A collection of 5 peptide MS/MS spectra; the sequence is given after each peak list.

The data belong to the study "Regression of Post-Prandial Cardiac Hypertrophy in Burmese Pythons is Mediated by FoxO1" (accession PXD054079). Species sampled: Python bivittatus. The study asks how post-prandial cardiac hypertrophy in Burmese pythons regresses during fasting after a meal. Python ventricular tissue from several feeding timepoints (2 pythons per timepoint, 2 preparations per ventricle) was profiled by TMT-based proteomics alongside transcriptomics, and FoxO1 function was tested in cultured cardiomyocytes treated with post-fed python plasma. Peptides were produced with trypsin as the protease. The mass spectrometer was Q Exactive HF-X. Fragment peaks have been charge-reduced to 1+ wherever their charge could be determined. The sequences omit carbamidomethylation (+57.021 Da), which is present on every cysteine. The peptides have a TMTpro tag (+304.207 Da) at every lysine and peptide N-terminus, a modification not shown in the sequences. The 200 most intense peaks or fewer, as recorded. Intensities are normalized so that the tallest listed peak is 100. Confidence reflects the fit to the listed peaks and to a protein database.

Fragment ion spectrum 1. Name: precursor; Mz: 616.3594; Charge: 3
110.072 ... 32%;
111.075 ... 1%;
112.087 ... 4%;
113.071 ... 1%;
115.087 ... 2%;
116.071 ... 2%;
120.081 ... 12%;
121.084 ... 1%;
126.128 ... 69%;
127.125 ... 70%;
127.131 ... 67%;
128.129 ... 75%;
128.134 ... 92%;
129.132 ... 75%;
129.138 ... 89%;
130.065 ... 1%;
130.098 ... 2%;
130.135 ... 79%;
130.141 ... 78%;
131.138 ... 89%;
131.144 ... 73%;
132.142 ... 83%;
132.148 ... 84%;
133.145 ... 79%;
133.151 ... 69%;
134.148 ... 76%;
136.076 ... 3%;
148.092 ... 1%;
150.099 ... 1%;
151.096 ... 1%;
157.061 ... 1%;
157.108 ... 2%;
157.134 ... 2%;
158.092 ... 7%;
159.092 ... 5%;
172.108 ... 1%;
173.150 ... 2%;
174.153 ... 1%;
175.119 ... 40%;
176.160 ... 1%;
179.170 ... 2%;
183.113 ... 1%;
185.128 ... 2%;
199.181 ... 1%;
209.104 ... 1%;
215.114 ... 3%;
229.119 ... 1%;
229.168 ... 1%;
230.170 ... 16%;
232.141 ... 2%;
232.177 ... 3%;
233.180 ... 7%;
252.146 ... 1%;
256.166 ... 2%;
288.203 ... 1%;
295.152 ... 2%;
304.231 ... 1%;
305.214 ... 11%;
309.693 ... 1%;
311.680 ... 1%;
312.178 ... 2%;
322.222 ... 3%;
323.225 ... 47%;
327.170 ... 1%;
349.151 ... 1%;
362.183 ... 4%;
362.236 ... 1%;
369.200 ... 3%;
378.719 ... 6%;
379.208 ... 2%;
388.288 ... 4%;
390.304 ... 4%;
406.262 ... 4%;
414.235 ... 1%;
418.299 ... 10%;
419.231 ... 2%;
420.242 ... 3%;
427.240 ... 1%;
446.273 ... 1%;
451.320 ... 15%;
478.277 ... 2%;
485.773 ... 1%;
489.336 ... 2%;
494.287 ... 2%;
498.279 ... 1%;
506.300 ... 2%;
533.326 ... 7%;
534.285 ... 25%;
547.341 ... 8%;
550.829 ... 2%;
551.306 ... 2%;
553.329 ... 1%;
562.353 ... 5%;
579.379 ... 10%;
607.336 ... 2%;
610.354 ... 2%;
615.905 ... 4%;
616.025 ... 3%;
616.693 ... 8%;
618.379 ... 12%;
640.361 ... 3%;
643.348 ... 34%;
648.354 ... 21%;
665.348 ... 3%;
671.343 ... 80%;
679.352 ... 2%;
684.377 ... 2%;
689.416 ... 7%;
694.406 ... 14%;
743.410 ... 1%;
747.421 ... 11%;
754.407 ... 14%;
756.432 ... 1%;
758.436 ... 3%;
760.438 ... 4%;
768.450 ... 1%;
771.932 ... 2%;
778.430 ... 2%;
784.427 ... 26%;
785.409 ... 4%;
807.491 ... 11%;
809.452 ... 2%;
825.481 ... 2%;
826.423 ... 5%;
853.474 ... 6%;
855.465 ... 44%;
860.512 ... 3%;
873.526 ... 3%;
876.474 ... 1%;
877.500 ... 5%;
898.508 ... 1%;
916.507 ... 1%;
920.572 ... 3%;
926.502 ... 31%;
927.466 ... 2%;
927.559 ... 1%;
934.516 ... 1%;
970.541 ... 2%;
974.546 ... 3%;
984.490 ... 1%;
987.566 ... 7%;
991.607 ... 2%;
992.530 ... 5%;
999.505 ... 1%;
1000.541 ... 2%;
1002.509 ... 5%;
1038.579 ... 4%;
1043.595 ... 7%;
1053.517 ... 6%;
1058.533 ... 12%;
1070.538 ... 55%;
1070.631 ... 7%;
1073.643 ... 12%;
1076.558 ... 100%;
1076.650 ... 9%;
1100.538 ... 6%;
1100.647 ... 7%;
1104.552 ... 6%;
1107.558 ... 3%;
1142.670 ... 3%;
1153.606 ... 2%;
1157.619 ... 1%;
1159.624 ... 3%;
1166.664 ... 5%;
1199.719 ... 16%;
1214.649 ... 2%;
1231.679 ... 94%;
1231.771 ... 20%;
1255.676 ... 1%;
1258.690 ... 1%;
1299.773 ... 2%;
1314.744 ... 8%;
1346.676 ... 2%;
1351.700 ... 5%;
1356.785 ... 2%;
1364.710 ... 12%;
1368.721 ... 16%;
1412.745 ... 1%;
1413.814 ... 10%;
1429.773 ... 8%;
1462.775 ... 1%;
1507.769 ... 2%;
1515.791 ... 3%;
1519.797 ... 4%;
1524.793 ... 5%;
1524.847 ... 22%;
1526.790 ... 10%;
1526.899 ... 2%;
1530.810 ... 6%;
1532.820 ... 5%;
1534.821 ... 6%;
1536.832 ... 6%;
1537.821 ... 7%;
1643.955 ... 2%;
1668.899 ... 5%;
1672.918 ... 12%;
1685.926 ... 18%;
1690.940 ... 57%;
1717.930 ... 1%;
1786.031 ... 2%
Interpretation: NDHIAAILDQK selected as M+1
Assignment confidence: very strong
Interpreted peaks:
* 451.320 = y1
* 579.379 = y2
* 694.406 = y3
* 807.491 = y4
* 920.572 = y5
* 991.607 = y6
* 534.285 = b2
* 671.343 = b3
* 784.427 = b4
* 855.465 = b5
* 926.502 = b6
* 562.353 = y2-17
* 327.170 = b3-18(2+)
* 419.231 = b5-18(2+)
* 643.348 = a3
* 756.432 = a4
* 898.508 = a6
* 610.354 = precursor-17(3+)
* 616.025 = precursor(3+)
* 256.166 = internal IAA
* 110.072 = imm H
* 305.214 = cleaved tag
* 126.128 = reporter
* 127.125 = reporter
* 127.131 = reporter
* 128.129 = reporter
* 128.134 = reporter
* 129.132 = reporter
* 129.138 = reporter
* 130.135 = reporter
* 130.141 = reporter
* 131.138 = reporter
* 131.144 = reporter
* 132.142 = reporter
* 132.148 = reporter
* 133.145 = reporter
* 133.151 = reporter
* 134.148 = reporter
* 111.075 = imm H+i

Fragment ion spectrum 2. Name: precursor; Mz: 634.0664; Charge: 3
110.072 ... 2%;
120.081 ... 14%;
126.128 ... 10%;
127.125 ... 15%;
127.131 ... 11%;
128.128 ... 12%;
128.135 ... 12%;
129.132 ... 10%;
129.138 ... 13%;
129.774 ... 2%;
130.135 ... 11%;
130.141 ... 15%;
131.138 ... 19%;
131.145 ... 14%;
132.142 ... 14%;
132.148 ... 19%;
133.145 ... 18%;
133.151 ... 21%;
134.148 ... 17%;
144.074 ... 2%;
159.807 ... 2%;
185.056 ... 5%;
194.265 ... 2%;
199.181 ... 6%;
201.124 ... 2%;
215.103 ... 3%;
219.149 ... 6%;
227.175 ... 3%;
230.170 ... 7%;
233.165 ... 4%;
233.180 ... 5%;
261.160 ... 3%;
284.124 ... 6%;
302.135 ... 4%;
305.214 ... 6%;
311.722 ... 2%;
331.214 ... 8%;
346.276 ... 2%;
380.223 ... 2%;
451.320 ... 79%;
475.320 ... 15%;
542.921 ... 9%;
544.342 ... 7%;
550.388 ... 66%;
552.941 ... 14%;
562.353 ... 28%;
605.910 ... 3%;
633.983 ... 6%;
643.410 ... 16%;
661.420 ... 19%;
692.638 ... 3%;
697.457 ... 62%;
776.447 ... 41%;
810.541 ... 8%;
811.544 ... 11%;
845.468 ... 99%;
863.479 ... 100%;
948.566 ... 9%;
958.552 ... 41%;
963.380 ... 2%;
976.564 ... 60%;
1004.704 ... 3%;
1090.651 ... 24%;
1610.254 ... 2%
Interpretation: GLSVDSLLLFVK selected as M+1
Assignment confidence: very strong
Interpreted peaks:
* 451.320 = y1
* 550.388 = y2
* 697.457 = y3
* 810.541 = y4
* 475.320 = b2
* 562.353 = b3
* 661.420 = b4
* 776.447 = b5
* 863.479 = b6
* 976.564 = b7
* 544.342 = b3-18
* 643.410 = b4-18
* 845.468 = b6-18
* 958.552 = b7-18
* 948.566 = a7
* 199.181 = internal LL-28
* 201.124 = internal LS
* 215.103 = internal VD
* 227.175 = internal LL
* 233.165 = internal LF-28
* 261.160 = internal LF
* 284.124 = internal SVD-18
* 302.135 = internal SVD
* 120.081 = imm F
* 305.214 = cleaved tag
* 126.128 = reporter
* 127.125 = reporter
* 127.131 = reporter
* 128.128 = reporter
* 128.135 = reporter
* 129.132 = reporter
* 129.138 = reporter
* 130.135 = reporter
* 130.141 = reporter
* 131.138 = reporter
* 131.145 = reporter
* 132.142 = reporter
* 132.148 = reporter
* 133.145 = reporter
* 133.151 = reporter
* 134.148 = reporter
* 811.544 = y4+i

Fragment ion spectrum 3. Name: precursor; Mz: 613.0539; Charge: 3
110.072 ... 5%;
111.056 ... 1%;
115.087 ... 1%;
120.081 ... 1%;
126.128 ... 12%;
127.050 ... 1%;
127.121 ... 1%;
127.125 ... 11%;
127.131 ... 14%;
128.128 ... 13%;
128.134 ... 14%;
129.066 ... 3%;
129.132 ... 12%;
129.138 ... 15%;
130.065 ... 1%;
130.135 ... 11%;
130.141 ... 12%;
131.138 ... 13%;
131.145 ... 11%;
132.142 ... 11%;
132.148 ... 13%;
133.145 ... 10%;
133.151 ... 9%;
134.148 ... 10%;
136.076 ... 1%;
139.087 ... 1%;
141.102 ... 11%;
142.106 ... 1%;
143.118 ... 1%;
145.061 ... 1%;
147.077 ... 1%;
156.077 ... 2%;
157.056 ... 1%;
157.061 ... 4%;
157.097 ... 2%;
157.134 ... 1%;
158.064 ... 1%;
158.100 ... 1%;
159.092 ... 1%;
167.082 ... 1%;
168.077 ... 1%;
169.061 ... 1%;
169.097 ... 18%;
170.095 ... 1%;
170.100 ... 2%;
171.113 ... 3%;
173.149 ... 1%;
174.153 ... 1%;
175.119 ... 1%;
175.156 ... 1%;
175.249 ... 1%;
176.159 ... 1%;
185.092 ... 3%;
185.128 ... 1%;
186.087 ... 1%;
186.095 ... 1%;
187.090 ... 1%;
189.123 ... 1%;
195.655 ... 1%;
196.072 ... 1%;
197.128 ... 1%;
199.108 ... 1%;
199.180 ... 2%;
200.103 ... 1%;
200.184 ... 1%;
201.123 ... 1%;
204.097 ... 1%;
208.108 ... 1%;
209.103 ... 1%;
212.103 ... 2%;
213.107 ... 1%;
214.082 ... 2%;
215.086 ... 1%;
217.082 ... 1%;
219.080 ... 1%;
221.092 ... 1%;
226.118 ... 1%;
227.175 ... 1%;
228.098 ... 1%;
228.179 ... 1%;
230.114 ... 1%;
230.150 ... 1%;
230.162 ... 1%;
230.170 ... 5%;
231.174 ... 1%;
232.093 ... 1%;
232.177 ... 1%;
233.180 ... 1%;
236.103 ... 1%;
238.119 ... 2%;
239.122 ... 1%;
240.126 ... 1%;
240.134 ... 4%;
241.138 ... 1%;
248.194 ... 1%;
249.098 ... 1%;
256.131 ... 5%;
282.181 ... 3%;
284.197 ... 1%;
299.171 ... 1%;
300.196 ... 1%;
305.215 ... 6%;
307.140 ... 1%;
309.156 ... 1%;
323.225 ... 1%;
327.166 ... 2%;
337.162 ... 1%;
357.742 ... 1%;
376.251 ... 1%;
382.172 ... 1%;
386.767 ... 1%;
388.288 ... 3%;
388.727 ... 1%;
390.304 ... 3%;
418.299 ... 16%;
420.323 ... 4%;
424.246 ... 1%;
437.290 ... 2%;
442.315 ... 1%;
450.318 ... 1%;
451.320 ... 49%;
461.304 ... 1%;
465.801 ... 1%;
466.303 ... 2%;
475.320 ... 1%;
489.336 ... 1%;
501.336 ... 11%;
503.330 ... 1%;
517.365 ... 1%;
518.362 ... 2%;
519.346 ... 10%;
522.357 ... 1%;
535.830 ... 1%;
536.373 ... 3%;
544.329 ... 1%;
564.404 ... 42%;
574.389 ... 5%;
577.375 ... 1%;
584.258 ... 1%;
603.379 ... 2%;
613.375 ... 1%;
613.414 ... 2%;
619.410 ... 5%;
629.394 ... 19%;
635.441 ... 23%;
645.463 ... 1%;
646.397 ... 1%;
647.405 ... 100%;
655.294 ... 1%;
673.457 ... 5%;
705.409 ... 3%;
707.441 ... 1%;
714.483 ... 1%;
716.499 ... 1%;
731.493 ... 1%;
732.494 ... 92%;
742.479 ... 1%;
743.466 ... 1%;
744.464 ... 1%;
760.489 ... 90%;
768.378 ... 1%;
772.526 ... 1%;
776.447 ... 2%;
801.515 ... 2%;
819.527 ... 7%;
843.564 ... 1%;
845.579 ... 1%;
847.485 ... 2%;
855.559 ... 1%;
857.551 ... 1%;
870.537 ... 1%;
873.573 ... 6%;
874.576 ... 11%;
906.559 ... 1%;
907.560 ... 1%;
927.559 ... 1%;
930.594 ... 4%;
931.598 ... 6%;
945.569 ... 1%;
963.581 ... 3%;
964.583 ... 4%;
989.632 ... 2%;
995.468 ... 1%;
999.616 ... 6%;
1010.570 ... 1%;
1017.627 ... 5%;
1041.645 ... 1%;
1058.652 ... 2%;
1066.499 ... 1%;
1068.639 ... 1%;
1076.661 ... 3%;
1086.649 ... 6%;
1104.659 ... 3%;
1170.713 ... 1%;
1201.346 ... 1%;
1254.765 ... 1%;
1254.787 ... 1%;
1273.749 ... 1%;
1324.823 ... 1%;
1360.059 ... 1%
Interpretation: LTQILGSSPALK selected as M+1
Assignment confidence: very strong
Interpreted peaks:
* 451.320 = y1
* 564.404 = y2
* 635.441 = y3
* 732.494 = y4
* 819.527 = y5
* 906.559 = y6
* 963.581 = y7
* 1076.661 = y8
* 418.299 = b1
* 519.346 = b2
* 647.405 = b3
* 760.489 = b4
* 873.573 = b5
* 930.594 = b6
* 1017.627 = b7
* 1104.659 = b8
* 714.483 = y4-18
* 801.515 = y5-18
* 945.569 = y7-18
* 1058.652 = y8-18
* 501.336 = b2-18
* 629.394 = b3-18
* 742.479 = b4-18
* 743.466 = b4-17
* 855.559 = b5-18
* 999.616 = b7-18
* 1086.649 = b8-18
* 390.304 = a1
* 619.410 = a3
* 845.579 = a5
* 989.632 = a7
* 127.050 = internal GS-18
* 141.102 = internal PA-28
* 143.118 = internal LG-28
* 145.061 = internal GS
* 157.097 = internal SP-28
* 157.134 = internal AL-28
* 167.082 = internal SP-18
* 169.097 = internal PA
* 171.113 = internal LG
* 185.092 = internal SP
* 185.128 = internal AL
* 199.180 = internal IL-28
* 212.103 = internal TQ-18
* 214.082 = internal GSS-18
* 227.175 = internal IL
* 230.114 = internal TQ
* 232.093 = internal GSS
* 238.119 = internal SPA-18
* 256.131 = internal SPA
* 282.181 = internal PAL
* 284.197 = internal ILG
* 305.215 = cleaved tag
* 126.128 = reporter
* 127.121 = reporter
* 127.125 = reporter
* 127.131 = reporter
* 128.128 = reporter
* 128.134 = reporter
* 129.132 = reporter
* 129.138 = reporter
* 130.135 = reporter
* 130.141 = reporter
* 131.138 = reporter
* 131.145 = reporter
* 132.142 = reporter
* 132.148 = reporter
* 133.145 = reporter
* 133.151 = reporter
* 134.148 = reporter
* 142.106 = internal PA-28+i
* 158.100 = internal SP-28+i
* 170.100 = internal PA+i
* 186.095 = internal SP+i
* 200.184 = internal IL-28+i
* 213.107 = internal TQ-18+i
* 215.086 = internal GSS-18+i
* 239.122 = internal SPA-18+i
* 744.464 = b4-17+i
* 874.576 = b5+i
* 907.560 = y6+i
* 931.598 = b6+i
* 964.583 = y7+i

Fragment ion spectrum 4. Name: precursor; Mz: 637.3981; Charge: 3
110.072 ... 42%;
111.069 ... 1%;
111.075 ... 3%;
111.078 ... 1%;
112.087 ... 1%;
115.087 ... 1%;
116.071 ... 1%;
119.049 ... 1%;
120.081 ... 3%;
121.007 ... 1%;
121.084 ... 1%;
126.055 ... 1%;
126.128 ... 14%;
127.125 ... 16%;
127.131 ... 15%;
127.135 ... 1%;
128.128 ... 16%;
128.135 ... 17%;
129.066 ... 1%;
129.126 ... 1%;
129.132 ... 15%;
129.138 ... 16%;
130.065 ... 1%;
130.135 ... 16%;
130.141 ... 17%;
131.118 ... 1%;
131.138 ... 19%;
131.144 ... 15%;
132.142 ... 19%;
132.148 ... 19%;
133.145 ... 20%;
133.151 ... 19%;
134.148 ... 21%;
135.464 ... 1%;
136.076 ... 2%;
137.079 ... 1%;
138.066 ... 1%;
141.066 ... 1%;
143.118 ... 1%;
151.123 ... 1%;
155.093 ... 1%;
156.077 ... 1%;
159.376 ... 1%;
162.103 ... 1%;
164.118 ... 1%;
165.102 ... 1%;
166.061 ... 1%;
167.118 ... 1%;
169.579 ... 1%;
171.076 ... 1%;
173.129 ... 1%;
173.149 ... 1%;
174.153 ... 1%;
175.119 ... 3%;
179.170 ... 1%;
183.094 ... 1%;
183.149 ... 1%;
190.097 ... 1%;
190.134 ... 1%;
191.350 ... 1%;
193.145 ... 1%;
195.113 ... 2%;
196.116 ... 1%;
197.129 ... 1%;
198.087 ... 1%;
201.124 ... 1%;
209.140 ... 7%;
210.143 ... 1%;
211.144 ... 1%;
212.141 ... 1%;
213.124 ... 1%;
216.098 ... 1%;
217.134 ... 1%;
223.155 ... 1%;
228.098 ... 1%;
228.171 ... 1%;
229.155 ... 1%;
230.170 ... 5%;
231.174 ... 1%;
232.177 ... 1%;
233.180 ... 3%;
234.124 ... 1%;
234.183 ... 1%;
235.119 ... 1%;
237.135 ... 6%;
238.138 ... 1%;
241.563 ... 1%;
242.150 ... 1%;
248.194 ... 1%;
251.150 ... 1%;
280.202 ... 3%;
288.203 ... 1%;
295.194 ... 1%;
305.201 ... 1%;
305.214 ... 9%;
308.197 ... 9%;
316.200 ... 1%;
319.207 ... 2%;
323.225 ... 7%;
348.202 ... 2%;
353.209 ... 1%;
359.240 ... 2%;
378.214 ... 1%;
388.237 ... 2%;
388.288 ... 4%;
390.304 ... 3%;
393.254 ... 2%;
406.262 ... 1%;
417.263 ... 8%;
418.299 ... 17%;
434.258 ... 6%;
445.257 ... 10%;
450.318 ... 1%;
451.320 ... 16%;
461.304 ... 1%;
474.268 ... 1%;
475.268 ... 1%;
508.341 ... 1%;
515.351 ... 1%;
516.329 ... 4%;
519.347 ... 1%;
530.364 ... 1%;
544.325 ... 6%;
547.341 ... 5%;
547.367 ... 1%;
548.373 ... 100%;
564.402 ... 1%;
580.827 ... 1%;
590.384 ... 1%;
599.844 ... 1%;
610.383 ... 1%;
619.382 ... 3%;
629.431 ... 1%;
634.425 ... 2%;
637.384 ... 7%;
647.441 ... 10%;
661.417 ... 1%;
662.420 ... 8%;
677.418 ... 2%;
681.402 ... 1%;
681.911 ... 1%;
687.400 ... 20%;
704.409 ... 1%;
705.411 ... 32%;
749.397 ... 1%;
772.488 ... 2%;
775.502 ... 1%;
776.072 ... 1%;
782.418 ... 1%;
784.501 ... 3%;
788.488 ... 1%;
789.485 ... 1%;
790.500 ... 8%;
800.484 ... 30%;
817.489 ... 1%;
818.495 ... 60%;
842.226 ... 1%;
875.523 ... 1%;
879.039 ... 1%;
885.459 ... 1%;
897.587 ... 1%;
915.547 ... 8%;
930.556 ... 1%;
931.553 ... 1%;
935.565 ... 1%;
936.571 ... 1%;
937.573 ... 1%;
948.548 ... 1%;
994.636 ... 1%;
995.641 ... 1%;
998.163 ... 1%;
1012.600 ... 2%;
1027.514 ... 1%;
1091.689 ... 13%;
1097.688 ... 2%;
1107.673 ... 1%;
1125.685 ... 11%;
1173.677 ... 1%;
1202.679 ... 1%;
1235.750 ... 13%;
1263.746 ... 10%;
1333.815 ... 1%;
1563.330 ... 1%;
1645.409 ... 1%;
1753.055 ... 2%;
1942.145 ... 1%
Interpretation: ELASLPPLHVPK selected as M+1
Assignment confidence: very strong
Interpreted peaks:
* 451.320 = y1
* 548.373 = y2
* 647.441 = y3
* 784.501 = y4
* 897.587 = y5
* 994.636 = y6
* 1091.689 = y7
* 434.258 = b1
* 547.341 = b2
* 705.411 = b4
* 818.495 = b5
* 915.547 = b6
* 1012.600 = b7
* 1125.685 = b8
* 530.364 = y2-18
* 629.431 = y3-18
* 687.400 = b4-18
* 800.484 = b5-18
* 1107.673 = b8-18
* 406.262 = a1
* 519.347 = a2
* 590.384 = a3
* 677.418 = a4
* 790.500 = a5
* 1097.688 = a8
* 167.118 = internal PP-28
* 173.129 = internal SL-28
* 183.149 = internal LP-28
* 195.113 = internal PP
* 197.129 = internal VP
* 201.124 = internal SL
* 209.140 = internal HV-28
* 211.144 = internal LP
* 223.155 = internal LH-28
* 237.135 = internal HV
* 251.150 = internal LH
* 308.197 = internal LPP
* 348.202 = internal PLH
* 445.257 = internal PPLH
* 544.325 = internal PPLHV
* 110.072 = imm H
* 305.214 = cleaved tag
* 126.128 = reporter
* 127.125 = reporter
* 127.131 = reporter
* 127.135 = reporter
* 128.128 = reporter
* 128.135 = reporter
* 129.126 = reporter
* 129.132 = reporter
* 129.138 = reporter
* 130.135 = reporter
* 130.141 = reporter
* 131.138 = reporter
* 131.144 = reporter
* 132.142 = reporter
* 132.148 = reporter
* 133.145 = reporter
* 133.151 = reporter
* 134.148 = reporter
* 111.075 = imm H+i
* 196.116 = internal PP+i
* 210.143 = internal HV-28+i
* 238.138 = internal HV+i
* 995.641 = y6+i

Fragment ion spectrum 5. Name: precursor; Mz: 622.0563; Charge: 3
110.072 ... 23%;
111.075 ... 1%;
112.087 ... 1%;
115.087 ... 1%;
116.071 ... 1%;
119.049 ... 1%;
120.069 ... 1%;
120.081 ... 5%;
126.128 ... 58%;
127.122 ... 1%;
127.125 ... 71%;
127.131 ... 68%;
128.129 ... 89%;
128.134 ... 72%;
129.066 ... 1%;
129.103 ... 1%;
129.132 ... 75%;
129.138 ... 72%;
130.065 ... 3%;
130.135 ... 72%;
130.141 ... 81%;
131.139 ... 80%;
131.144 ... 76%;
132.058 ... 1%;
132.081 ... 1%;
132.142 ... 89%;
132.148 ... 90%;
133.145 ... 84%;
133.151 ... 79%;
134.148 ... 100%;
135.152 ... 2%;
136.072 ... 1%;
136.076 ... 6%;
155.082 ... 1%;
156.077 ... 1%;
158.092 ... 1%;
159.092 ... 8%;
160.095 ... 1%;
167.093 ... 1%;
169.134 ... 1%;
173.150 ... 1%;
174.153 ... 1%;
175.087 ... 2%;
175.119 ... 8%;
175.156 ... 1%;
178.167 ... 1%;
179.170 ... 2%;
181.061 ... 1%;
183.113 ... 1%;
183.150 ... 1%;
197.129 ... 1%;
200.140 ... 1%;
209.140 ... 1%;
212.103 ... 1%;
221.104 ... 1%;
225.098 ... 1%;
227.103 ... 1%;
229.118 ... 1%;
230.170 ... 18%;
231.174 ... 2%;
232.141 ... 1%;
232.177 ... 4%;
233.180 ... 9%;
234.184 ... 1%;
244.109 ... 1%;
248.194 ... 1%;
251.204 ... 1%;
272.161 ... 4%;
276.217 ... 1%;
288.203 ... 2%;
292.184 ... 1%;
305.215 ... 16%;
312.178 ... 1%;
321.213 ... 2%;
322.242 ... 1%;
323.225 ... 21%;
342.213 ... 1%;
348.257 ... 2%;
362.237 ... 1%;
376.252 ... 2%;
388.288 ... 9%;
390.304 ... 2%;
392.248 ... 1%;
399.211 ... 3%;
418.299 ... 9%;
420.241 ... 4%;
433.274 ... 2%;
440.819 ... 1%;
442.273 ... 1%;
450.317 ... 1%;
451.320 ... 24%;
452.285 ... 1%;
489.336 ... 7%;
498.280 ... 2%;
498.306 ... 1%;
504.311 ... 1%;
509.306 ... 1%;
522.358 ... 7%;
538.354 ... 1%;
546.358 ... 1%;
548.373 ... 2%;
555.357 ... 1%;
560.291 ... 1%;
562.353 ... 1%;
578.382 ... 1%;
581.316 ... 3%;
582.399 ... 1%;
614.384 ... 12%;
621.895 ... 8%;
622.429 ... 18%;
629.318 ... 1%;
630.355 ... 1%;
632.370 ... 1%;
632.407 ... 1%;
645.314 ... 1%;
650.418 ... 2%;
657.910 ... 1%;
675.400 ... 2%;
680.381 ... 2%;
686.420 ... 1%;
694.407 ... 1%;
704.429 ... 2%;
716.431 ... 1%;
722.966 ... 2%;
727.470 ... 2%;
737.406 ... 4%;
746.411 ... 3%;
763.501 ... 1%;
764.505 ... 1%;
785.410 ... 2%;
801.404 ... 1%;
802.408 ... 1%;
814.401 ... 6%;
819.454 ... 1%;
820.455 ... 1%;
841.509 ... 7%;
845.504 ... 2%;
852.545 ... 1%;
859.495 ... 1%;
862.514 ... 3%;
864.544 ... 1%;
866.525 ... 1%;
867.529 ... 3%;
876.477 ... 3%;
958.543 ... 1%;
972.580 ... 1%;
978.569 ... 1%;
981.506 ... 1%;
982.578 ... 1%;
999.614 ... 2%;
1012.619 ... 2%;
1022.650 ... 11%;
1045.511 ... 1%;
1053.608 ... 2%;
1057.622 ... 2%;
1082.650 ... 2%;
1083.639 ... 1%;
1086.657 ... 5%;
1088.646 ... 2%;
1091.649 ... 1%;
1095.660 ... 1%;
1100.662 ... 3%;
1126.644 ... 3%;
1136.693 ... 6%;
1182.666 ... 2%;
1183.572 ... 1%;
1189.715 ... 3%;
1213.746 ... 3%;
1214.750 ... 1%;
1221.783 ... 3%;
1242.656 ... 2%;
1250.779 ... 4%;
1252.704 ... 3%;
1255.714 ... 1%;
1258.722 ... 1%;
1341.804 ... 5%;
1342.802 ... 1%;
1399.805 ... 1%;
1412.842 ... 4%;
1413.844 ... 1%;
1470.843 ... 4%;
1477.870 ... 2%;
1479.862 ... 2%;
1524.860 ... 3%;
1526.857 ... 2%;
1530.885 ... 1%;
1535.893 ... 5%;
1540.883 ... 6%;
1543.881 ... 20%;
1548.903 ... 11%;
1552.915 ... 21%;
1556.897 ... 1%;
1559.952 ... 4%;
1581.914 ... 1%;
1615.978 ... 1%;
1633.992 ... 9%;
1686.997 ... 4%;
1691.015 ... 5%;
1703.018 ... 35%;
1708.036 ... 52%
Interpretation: DKFTLQAK selected as M+1
Assignment confidence: strong
Interpreted peaks:
* 451.320 = y1
* 522.358 = y2
* 650.418 = y3
* 763.501 = y4
* 864.544 = y5
* 420.241 = b1
* 852.545 = b2
* 999.614 = b3
* 1100.662 = b4
* 1213.746 = b5
* 1341.804 = b6
* 1412.842 = b7
* 632.407 = y3-18
* 1082.650 = b4-18
* 1083.639 = b4-17
* 392.248 = a1
* 120.081 = imm F
* 305.215 = cleaved tag
* 126.128 = reporter
* 127.122 = reporter
* 127.125 = reporter
* 127.131 = reporter
* 128.129 = reporter
* 128.134 = reporter
* 129.132 = reporter
* 129.138 = reporter
* 130.135 = reporter
* 130.141 = reporter
* 131.139 = reporter
* 131.144 = reporter
* 132.142 = reporter
* 132.148 = reporter
* 133.145 = reporter
* 133.151 = reporter
* 134.148 = reporter
* 135.152 = reporter
* 764.505 = y4+i
* 1214.750 = b5+i
* 1342.802 = b6+i
* 1413.844 = b7+i